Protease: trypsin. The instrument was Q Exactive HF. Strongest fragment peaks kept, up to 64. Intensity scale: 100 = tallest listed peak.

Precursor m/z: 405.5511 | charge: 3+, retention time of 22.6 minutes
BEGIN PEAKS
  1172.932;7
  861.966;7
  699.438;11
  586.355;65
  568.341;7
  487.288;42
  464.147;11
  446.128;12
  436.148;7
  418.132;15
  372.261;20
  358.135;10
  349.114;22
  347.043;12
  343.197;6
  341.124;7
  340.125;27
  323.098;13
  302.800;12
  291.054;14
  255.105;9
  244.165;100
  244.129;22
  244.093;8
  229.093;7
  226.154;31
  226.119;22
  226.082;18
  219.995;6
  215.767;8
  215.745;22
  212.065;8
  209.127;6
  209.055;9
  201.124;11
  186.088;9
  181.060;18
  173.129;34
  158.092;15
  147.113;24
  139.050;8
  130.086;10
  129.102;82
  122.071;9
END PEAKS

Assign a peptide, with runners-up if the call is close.
ENNASIVDKPK
P(correct): 0.99

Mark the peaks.
m/z 129.102: y1-H2O
m/z 130.086: y1-NH3
m/z 147.113: y1
m/z 158.092: internal-NA-CO
m/z 173.129: internal-SI-CO
m/z 186.088: internal-NA
m/z 201.124: internal-SI
m/z 226.082: b2-H2O
m/z 226.154: y2-H2O
m/z 229.093: internal-NN
m/z 244.093: b2
m/z 244.129: internal-DK
m/z 244.165: y2
m/z 340.125: b3-H2O
m/z 343.197: internal-VDK
m/z 358.135: b3
m/z 372.261: y3
m/z 487.288: y4
m/z 568.341: y5-H2O
m/z 586.355: y5
m/z 699.438: y6

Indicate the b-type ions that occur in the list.
b2 and b3.